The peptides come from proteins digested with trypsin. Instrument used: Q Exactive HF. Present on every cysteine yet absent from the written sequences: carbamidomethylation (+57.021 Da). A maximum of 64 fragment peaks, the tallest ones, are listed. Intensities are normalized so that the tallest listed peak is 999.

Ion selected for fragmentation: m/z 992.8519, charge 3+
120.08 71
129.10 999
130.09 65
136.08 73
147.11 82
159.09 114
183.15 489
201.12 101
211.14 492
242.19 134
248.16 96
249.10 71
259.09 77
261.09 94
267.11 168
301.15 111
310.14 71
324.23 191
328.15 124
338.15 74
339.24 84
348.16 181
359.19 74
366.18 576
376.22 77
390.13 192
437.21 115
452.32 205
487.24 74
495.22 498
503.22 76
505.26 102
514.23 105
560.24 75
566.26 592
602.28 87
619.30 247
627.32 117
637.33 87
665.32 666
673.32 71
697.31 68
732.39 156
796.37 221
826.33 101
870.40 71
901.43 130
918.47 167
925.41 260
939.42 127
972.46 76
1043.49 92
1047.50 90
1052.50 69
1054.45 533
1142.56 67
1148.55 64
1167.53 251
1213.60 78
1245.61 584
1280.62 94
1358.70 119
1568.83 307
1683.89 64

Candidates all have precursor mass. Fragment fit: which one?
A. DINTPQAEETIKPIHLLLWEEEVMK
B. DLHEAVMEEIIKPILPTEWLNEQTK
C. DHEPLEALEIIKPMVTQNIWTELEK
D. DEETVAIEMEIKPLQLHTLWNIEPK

B = DLHEAVMEEIIKPILPTEWLNEQTK. b and y ions with a match: 1 for A, 21 for B, 1 for C and 1 for D.

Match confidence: confident
Assignments:
- 129.10: y1-H2O
- 130.09: y1-NH3
- 147.11: y1
- 159.09: Imm-W
- 183.15: internal-PI-CO
- 201.12: a2
- 211.14: internal-PI
- 242.19: internal-IK
- 248.16: y2
- 249.10: internal-HE-H2O
- 259.09: internal-EE
- 261.09: internal-ME
- 267.11: internal-HE
- 301.15: y5-H2O 2+
- 310.14: internal-PTE-H2O
- 324.23: internal-PIL
- 328.15: internal-PTE
- 338.15: internal-HEA
- 339.24: internal-IKP
- 348.16: b3-H2O
- 359.19: y3-NH3
- 366.18: b3
- 376.22: y3
- 390.13: internal-MEE
- 437.21: internal-HEAV
- 452.32: internal-IIKP
- 495.22: b4
- 503.22: internal-MEEI
- 505.26: y4
- 514.23: internal-PTEW
- 566.26: b5
- 602.28: y5-NH3
- 619.30: y5
- 627.32: internal-PTEWL
- 637.33: a6
- 665.32: b6
- 732.39: y6
- 796.37: b7
- 901.43: y7-NH3
- 918.47: y7
- 925.41: b8
- 1047.50: y8
- 1054.45: b9
- 1148.55: y9
- 1167.53: b10
- 1245.61: y10
- 1280.62: b11
- 1358.70: y11
- 1568.83: y13